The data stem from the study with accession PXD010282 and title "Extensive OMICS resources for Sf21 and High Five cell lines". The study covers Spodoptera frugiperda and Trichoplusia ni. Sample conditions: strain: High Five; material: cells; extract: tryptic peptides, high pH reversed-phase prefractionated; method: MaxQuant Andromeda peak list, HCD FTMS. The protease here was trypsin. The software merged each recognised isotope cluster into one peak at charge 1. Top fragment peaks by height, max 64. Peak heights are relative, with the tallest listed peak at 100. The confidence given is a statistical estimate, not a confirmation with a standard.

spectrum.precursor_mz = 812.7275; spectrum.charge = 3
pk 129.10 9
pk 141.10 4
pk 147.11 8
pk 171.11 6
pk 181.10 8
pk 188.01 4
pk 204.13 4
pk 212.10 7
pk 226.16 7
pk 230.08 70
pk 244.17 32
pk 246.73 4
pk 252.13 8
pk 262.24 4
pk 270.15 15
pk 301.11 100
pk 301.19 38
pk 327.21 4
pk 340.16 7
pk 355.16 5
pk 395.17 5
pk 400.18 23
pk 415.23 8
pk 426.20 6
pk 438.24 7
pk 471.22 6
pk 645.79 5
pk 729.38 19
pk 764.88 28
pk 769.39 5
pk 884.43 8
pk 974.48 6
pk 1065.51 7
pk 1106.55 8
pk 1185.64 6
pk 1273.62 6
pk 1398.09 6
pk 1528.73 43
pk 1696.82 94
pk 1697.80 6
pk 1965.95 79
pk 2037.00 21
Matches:
1. DNAVAPTAPAPASHASDITEEFPK, 0.90
Theoretical neutral mass: 2435.1605 Da
Error: +0.1 ppm
Protein: Hepatocyte growth factor-regulated tyrosine kinase substrate (LOC113491902, A0A7E5V9G4)
Location: 334-357
Organism: Trichoplusia ni
Explained peaks: {"147.11": "y1", "244.17": "y2", "1065.51": "y9", "1273.62": "y11", "1528.73": "y14", "1696.82": "y16", "884.43": "y17^2", "1965.95": "y19", "2037.00": "y20", "230.08": "b2", "301.11": "b3", "400.18": "b4", "471.22": "b5", "129.10": "y1-18", "226.16": "y2-18", "974.48": "y19-18^2", "171.11": "int. AV", "252.13": "int. APT-18", "270.15": "int. APT", "438.24": "int. PTAPA"}